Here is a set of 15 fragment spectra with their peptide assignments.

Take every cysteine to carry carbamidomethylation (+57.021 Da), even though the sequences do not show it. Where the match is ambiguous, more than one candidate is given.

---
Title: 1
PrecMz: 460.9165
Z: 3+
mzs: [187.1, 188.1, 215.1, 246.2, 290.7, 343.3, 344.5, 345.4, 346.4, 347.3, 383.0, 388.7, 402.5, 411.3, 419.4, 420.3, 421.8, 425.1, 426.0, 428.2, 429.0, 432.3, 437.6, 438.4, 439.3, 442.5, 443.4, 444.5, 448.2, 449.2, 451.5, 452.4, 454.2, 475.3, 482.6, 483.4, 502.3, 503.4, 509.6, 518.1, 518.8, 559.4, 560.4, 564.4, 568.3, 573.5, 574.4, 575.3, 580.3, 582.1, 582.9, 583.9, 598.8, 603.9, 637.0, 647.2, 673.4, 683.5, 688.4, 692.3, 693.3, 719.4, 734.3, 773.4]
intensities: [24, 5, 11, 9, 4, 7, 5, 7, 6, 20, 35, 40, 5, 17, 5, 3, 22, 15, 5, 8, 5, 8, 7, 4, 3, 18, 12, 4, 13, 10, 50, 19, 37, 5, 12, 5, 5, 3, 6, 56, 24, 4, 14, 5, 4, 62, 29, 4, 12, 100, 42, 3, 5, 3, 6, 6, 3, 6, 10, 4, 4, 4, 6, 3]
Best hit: HVSQQLQQSVAR
Match confidence: confident, 99%
Calculated monoisotopic mass: 1379.7270 Da
Explained intensity: 11%
Peak identities: 246.2 = y2; 347.3 = b6 2+; 411.3 = b7 2+; 432.3 = y4; 560.4 = y5; 580.3 = b5; 603.9 = b11 2+; 688.4 = y6; 693.3 = b6

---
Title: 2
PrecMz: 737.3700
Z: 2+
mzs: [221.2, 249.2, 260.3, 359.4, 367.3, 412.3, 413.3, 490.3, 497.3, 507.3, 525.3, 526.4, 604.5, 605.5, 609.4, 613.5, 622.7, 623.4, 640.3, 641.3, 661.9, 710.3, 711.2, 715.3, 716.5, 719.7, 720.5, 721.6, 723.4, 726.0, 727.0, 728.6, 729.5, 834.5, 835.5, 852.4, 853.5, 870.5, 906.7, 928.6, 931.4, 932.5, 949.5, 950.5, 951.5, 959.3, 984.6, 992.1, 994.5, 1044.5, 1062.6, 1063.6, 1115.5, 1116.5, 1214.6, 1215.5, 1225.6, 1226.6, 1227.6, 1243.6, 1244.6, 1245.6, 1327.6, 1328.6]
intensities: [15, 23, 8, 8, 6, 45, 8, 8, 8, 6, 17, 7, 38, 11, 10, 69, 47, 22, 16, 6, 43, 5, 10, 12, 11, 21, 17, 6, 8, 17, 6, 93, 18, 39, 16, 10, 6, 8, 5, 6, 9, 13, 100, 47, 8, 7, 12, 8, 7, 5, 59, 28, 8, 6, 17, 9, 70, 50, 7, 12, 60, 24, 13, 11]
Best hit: TFYLDTENMVLK
Match confidence: confident, 99%
Calculated monoisotopic mass: 1472.7221 Da
Explained intensity: 71%
Peak identities: 221.2 = a2; 249.2 = b2; 260.3 = y2; 359.4 = y3; 367.3 = y6 2+; 412.3 = b3; 413.3 = b3 iso1; 490.3 = y4; 497.3 = a4; 507.3 = b4-H2O; 525.3 = b4; 526.4 = b4 iso1; 604.5 = y5; 605.5 = y5 iso1; 613.5 = y10 2+; 640.3 = b5; 641.3 = b5 iso1; 723.4 = b6-H2O; 728.6 = p-H2O 2+; 834.5 = y7; 835.5 = y7 iso1; 852.4 = b7-H2O; 853.5 = b7-H2O iso1; 870.5 = b7; 931.4 = y8-H2O; 932.5 = y8-NH3; 949.5 = y8; 950.5 = y8 iso1; 984.6 = b8; 1044.5 = y9-H2O; 1062.6 = y9; 1063.6 = y9 iso1; 1115.5 = b9; 1116.5 = b9 iso1; 1214.6 = b10; 1215.5 = b10 iso1; 1225.6 = y10; 1226.6 = y10 iso1; 1327.6 = b11; 1328.6 = b11 iso1

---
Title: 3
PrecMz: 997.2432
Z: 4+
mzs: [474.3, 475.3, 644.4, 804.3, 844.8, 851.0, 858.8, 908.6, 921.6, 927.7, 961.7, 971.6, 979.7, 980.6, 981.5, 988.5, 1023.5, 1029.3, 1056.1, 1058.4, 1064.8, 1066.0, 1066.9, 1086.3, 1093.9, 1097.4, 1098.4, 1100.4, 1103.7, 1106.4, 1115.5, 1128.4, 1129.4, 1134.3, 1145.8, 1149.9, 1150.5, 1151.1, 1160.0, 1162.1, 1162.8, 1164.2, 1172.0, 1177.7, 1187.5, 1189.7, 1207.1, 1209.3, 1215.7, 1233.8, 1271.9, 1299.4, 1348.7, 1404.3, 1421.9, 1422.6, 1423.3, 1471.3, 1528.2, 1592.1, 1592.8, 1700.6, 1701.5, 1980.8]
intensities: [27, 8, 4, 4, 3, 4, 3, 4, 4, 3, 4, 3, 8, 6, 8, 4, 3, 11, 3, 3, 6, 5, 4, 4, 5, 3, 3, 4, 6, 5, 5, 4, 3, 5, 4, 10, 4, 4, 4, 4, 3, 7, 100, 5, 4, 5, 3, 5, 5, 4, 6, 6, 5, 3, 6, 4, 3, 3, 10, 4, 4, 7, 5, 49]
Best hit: LHGIPESSVSAVCSFEDIQAAVDTTVQVLQCGIPMAR
Match confidence: fairly confident, 90%
Calculated monoisotopic mass: 3984.9384 Da
Explained intensity: 26%
Peak identities: 474.3 = y4; 475.3 = y4 iso1; 644.4 = y6; 804.3 = y7; 851.0 = b16 2+; 908.6 = b17 2+; 979.7 = a10; 1029.3 = b19 2+; 1064.8 = b20 2+; 1086.3 = y20 2+; 1149.9 = b22 2+; 1177.7 = b12; 1207.1 = b23 2+; 1421.9 = b27 2+; 1471.3 = b28 2+; 1528.2 = b29 2+; 1592.1 = b30 2+

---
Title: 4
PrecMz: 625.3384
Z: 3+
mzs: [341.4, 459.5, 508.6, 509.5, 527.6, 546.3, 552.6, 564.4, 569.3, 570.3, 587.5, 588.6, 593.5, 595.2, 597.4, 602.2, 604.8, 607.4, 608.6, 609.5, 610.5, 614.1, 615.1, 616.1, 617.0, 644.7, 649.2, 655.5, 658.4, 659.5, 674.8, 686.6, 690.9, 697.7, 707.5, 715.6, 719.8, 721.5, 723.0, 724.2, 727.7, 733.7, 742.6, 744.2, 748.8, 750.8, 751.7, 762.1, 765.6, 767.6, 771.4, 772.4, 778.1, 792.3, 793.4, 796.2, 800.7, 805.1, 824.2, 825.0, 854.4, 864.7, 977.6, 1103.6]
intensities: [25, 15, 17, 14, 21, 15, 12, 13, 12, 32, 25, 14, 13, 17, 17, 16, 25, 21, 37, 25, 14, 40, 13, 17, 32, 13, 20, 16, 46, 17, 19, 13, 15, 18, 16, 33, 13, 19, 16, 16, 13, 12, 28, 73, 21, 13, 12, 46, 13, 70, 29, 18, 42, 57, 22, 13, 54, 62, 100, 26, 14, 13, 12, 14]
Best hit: NLISVQGFEDIAQALQK
Match confidence: confident, 99%
Calculated monoisotopic mass: 1872.9945 Da
Explained intensity: 38%
Peak identities: 341.4 = b3; 459.5 = y4; 508.6 = y9 2+; 552.6 = b10 2+; 587.5 = y5; 644.7 = b12 2+; 655.5 = b6; 658.4 = y6; 659.5 = y6 iso1; 674.8 = y12 2+; 724.2 = y13 2+; 744.2 = b14 2+; 767.6 = y14 2+; 771.4 = y7; 772.4 = y7 iso1; 800.7 = b15 2+; 824.2 = y15 2+; 864.7 = b16 2+; 1103.6 = b10

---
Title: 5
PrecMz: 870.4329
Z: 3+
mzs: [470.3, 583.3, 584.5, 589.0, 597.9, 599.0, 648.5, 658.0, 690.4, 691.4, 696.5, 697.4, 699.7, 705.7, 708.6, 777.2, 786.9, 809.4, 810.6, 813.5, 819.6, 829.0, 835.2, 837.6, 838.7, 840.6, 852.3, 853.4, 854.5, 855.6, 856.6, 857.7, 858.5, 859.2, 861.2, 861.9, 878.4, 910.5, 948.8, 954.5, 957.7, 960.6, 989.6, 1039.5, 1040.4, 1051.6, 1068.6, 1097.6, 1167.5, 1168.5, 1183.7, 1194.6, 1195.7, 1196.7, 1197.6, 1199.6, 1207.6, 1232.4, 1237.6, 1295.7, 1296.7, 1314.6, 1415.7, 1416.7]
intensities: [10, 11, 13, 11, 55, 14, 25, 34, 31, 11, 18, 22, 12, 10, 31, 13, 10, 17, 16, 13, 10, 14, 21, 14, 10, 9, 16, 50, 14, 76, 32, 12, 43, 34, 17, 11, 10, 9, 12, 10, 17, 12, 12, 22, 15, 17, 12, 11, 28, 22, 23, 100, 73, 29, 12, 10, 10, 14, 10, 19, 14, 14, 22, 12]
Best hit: RYEQIYGEQFTPCQLLLDHAK
Match confidence: confident, 99%
Calculated monoisotopic mass: 2608.2744 Da
Explained intensity: 54%
Peak identities: 470.3 = y4; 583.3 = y5; 584.5 = b9 2+; 597.9 = y10 2+; 648.5 = y11 2+; 658.0 = b10 2+; 690.4 = b5; 691.4 = b5 iso1; 696.5 = y6; 708.6 = b11 2+; 809.4 = y7; 853.4 = b6; 854.5 = b6 iso1; 910.5 = b7; 957.7 = b15 2+; 960.6 = y16 2+; 1039.5 = b8; 1040.4 = b8 iso1; 1097.6 = y9; 1167.5 = b9; 1168.5 = b9 iso1; 1194.6 = y10; 1195.7 = y10 iso1; 1232.4 = b20 2+; 1295.7 = y11; 1296.7 = y11 iso1; 1314.6 = b10; 1415.7 = b11; 1416.7 = b11 iso1

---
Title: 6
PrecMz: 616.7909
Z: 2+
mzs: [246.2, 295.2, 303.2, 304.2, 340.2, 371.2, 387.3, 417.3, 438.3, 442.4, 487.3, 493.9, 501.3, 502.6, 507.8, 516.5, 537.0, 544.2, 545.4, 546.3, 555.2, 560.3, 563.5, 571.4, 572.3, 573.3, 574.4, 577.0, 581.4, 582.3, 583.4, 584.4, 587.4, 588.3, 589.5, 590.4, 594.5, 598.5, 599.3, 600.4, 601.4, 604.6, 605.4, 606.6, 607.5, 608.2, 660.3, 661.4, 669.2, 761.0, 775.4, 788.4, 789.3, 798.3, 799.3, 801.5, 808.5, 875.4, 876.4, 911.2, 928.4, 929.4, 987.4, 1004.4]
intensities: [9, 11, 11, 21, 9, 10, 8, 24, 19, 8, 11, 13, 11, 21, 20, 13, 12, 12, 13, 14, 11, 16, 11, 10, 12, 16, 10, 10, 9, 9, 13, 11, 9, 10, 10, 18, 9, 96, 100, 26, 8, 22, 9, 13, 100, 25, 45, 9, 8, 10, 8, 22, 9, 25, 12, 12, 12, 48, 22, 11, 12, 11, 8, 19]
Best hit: EVESQNEIER
Match confidence: confident, 99%
Calculated monoisotopic mass: 1231.5681 Da
Explained intensity: 36%
Peak identities: 304.2 = y2; 340.2 = b3-H2O; 417.3 = y3; 438.3 = y7 2+; 546.3 = y4; 555.2 = b5-H2O; 573.3 = b5; 607.5 = p-H2O 2+; 660.3 = y5; 661.4 = y5 iso1; 669.2 = b6-H2O; 788.4 = y6; 789.3 = y6 iso1; 798.3 = b7-H2O; 875.4 = y7; 876.4 = y7 iso1; 1004.4 = y8

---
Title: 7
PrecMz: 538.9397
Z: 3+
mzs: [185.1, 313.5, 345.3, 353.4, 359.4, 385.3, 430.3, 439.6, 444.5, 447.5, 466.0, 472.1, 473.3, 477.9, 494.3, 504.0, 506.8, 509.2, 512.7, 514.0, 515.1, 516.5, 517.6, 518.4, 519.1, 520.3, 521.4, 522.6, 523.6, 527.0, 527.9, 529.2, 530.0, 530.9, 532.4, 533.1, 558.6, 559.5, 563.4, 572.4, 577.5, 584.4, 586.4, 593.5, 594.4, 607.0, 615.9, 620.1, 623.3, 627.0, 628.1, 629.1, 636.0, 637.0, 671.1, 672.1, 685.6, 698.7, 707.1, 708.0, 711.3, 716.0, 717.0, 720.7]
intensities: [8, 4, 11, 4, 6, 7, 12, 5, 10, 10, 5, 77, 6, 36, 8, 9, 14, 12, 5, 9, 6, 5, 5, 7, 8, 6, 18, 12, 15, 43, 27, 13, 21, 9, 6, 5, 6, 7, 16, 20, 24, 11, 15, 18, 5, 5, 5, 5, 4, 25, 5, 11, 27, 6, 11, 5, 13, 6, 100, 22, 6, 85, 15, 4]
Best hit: AICVFEHNTASPLR
Match confidence: confident, 99%
Calculated monoisotopic mass: 1613.7984 Da
Explained intensity: 27%
Peak identities: 185.1 = b2; 345.3 = b3; 385.3 = y3; 472.1 = y4; 512.7 = y9 2+; 572.4 = b10 2+; 586.4 = y10 2+; 615.9 = b11 2+; 636.0 = y11 2+; 716.0 = y12 2+

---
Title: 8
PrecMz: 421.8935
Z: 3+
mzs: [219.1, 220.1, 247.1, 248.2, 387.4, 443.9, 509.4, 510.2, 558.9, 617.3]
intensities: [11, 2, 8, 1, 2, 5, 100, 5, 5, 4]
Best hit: FVMISHFNLR
Match confidence: fairly confident, 90%
Calculated monoisotopic mass: 1262.6594 Da
Explained intensity: 92%
Peak identities: 219.1 = a2; 247.1 = b2; 387.4 = y6 2+; 443.9 = y7 2+; 509.4 = y8 2+; 558.9 = y9 2+

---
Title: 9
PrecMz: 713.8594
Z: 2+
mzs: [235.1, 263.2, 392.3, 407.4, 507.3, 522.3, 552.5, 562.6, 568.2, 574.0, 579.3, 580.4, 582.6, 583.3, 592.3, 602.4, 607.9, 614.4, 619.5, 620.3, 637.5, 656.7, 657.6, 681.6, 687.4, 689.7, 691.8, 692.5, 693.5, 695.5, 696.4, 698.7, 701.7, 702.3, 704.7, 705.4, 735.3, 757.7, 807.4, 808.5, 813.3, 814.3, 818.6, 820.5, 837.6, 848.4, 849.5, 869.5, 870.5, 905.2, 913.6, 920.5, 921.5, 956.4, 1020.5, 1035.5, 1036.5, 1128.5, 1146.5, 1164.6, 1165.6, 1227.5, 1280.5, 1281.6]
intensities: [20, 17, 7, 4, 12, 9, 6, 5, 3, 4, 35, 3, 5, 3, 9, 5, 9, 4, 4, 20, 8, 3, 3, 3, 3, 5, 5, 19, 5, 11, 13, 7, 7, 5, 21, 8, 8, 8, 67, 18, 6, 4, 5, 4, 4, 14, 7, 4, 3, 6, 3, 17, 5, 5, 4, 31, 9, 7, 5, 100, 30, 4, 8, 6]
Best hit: YVEDIDLGDFIK
Match confidence: confident, 99%
Calculated monoisotopic mass: 1425.7028 Da
Explained intensity: 73%
Peak identities: 235.1 = a2; 263.2 = b2; 392.3 = b3; 407.4 = y3; 507.3 = b4; 522.3 = y4; 579.3 = y5; 580.4 = y5 iso1; 592.3 = a5; 602.4 = b5-H2O; 620.3 = b5; 692.5 = y6; 693.5 = y6 iso1; 704.7 = p-H2O 2+; 735.3 = b6; 807.4 = y7; 808.5 = y7 iso1; 848.4 = b7; 849.5 = b7 iso1; 920.5 = y8; 921.5 = y8 iso1; 1020.5 = b9; 1035.5 = y9; 1036.5 = y9 iso1; 1146.5 = y10-H2O; 1164.6 = y10; 1165.6 = y10 iso1; 1280.5 = b11; 1281.6 = b11 iso1

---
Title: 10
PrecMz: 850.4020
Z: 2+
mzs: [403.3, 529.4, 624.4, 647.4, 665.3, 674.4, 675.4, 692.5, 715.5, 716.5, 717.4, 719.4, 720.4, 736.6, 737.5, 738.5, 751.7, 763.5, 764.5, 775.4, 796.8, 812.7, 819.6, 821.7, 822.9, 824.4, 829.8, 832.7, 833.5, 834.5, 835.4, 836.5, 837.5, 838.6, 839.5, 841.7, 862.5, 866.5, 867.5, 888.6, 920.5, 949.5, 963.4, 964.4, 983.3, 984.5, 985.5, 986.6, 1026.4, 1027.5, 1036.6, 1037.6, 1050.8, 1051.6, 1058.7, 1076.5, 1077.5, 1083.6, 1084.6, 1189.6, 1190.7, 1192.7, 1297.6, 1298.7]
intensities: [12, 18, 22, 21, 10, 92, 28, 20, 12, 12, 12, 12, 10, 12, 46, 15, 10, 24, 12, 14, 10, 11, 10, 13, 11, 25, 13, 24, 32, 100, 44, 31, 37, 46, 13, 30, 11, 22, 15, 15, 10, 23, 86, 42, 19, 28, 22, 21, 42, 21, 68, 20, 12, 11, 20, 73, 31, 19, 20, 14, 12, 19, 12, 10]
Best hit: FAEYLLECPSSEVR
Match confidence: fairly confident, 90%
Calculated monoisotopic mass: 1698.7923 Da
Explained intensity: 51%
Peak identities: 403.3 = y3; 624.4 = b5; 674.4 = y6; 675.4 = y6 iso1; 719.4 = b6-H2O; 737.5 = b6; 738.5 = b6 iso1; 834.5 = y7; 835.4 = y7 iso1; 841.7 = p-H2O 2+; 866.5 = b7; 867.5 = b7 iso1; 963.4 = y8; 964.4 = y8 iso1; 1026.4 = b8; 1027.5 = b8 iso1; 1076.5 = y9; 1077.5 = y9 iso1; 1189.6 = y10; 1190.7 = y10 iso1; 1192.7 = b10-H2O; 1297.6 = b11; 1298.7 = b11 iso1

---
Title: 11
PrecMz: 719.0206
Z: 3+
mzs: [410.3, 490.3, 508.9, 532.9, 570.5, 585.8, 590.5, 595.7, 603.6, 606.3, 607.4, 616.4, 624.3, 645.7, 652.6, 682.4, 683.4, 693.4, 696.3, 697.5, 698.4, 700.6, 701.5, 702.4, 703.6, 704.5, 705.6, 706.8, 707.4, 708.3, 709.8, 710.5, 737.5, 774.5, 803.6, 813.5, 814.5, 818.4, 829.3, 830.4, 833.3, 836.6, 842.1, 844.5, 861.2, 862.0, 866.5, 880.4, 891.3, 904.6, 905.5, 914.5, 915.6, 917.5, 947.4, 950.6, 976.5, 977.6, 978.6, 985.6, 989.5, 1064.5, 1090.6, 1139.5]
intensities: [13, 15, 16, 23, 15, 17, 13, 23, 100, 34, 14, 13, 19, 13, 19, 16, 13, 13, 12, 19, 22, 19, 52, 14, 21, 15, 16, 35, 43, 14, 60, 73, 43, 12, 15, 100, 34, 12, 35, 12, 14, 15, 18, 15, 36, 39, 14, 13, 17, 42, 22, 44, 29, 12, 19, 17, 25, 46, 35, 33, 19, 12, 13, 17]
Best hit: QQVLYNGNVYFFSPYSTK
Match confidence: fairly confident, 90%
Calculated monoisotopic mass: 2154.0422 Da
Explained intensity: 13%
Peak identities: 508.9 = b9 2+; 570.5 = y9 2+; 590.5 = b10 2+; 682.4 = y6; 705.6 = y12 2+; 737.5 = b12 2+; 829.3 = y7; 830.4 = y7 iso1; 917.5 = b8; 976.5 = y8; 1139.5 = y9

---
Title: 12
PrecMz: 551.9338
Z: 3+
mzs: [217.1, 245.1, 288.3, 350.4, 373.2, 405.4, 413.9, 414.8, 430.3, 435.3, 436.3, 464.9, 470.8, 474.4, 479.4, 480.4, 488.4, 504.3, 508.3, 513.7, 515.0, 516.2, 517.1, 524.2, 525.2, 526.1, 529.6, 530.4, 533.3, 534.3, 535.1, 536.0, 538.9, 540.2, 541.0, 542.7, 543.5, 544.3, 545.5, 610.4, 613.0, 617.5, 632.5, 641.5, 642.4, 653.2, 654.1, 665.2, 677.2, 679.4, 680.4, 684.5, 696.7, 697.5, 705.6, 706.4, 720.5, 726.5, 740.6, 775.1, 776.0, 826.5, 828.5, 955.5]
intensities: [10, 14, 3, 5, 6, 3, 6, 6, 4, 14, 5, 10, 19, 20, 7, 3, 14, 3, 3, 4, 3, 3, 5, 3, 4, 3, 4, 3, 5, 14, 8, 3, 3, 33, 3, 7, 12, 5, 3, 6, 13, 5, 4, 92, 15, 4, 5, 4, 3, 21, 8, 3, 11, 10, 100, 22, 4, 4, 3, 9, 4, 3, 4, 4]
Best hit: DEQGLREFEDFLR
Match confidence: confident, 99%
Calculated monoisotopic mass: 1652.7794 Da
Explained intensity: 57%
Peak identities: 217.1 = a2; 245.1 = b2; 288.3 = y2; 350.4 = b6 2+; 373.2 = b3; 413.9 = y6 2+; 414.8 = b7 2+; 430.3 = b4; 435.3 = y3; 436.3 = y3 iso1; 470.8 = y11 3+; 488.4 = b8 2+; 533.3 = y4-NH3; 610.4 = b10 2+; 613.0 = y9 2+; 641.5 = y10 2+; 679.4 = y5; 680.4 = y5 iso1; 705.6 = y11 2+; 826.5 = y6; 828.5 = b7; 955.5 = y7

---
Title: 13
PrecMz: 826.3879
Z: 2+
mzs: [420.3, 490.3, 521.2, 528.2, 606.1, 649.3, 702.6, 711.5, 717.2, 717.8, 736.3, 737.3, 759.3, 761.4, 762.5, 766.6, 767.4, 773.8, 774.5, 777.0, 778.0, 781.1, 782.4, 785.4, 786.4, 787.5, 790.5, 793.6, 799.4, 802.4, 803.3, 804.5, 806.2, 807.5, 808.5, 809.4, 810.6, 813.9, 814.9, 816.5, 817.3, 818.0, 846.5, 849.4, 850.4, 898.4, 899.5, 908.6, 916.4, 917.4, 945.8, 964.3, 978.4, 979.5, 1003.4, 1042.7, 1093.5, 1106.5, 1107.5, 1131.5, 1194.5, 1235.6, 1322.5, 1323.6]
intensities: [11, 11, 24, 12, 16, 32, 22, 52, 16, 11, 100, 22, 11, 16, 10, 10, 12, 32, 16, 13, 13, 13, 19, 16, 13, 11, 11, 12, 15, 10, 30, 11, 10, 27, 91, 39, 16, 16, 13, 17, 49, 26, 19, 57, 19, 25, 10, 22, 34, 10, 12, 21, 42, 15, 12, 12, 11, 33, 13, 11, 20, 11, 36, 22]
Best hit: TEVSEQELSQTDSAK
Match confidence: confident, 99%
Calculated monoisotopic mass: 1650.7584 Da
Explained intensity: 51%
Peak identities: 420.3 = y4; 521.2 = y5; 528.2 = b5-H2O; 649.3 = y6; 711.5 = y13 2+; 736.3 = y7; 737.3 = y7 iso1; 785.4 = b7-H2O; 803.3 = b7; 804.5 = b7 iso1; 817.3 = p-H2O 2+; 849.4 = y8; 850.4 = y8 iso1; 898.4 = b8-H2O; 899.5 = b8-H2O iso1; 916.4 = b8; 917.4 = b8 iso1; 978.4 = y9; 979.5 = y9 iso1; 1003.4 = b9; 1106.5 = y10; 1107.5 = y10 iso1; 1131.5 = b10; 1235.6 = y11; 1322.5 = y12; 1323.6 = y12 iso1

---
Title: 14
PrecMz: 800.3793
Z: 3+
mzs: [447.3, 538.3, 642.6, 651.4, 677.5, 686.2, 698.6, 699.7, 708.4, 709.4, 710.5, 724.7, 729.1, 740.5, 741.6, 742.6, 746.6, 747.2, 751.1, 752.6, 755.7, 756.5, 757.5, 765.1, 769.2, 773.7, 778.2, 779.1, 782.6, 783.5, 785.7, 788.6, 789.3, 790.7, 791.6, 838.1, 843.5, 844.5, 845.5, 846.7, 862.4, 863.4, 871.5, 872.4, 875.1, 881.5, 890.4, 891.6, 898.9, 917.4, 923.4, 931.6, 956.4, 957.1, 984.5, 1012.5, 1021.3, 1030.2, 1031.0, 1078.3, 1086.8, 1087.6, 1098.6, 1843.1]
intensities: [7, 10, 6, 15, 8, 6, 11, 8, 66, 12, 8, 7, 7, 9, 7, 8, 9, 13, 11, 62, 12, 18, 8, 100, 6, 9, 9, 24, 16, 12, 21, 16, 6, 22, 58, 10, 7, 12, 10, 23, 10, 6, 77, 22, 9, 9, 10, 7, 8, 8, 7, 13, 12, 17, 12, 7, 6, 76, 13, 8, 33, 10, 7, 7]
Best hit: ITEHYLCSPEANIYGIDFTR
Match confidence: fairly confident, 90%
Calculated monoisotopic mass: 2398.1263 Da
Explained intensity: 37%
Peak identities: 538.3 = y4; 642.6 = b11-H2O 2+; 651.4 = y5; 686.2 = y17 3+; 698.6 = y12 2+; 708.4 = y6; 709.4 = y6 iso1; 729.1 = y18 3+; 765.1 = b13 2+; 846.7 = b14 2+; 871.5 = y7; 872.4 = y7 iso1; 875.1 = b15 2+; 917.4 = b7; 931.6 = b16 2+; 984.5 = y8; 1098.6 = y9

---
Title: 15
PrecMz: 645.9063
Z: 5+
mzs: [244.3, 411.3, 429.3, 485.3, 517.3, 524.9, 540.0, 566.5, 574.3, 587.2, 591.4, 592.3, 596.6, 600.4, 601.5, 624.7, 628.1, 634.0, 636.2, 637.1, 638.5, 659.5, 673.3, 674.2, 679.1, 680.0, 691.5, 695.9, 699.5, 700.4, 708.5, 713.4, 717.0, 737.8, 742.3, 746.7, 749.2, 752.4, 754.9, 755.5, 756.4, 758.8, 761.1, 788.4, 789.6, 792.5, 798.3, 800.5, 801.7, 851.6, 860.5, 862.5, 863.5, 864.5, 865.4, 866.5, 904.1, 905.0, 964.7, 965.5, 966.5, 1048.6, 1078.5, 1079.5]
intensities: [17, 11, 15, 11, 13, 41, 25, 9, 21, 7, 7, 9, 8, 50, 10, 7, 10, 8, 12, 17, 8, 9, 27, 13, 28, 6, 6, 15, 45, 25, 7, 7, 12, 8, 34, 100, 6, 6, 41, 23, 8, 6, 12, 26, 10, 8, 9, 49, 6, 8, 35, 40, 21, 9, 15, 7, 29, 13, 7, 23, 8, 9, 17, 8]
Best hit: ADEDHALLVNIADHSHSLTHGSAWMSADPK
Match confidence: fairly confident, 90%
Calculated monoisotopic mass: 3224.4945 Da
Explained intensity: 20%
Peak identities: 244.3 = y2; 517.3 = y5; 540.0 = b10 2+; 596.6 = b11 2+; 717.0 = y20 3+; 752.4 = b7; 754.9 = y21 3+; 798.3 = b23 3+; 860.5 = b24 3+; 865.4 = b8; 866.5 = b8 iso1; 964.7 = b9; 1078.5 = b10; 1079.5 = b10 iso1

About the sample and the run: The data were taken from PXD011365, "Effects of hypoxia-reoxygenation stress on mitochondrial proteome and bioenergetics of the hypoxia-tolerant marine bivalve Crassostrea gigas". The sample was prepared from Magallana gigas. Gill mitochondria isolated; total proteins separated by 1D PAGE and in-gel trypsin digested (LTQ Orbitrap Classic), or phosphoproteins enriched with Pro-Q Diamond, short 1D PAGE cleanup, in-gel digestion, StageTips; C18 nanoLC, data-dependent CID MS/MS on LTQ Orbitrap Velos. Proteins were proteolysed with trypsin. Fragment tolerance: 0.5 m/z.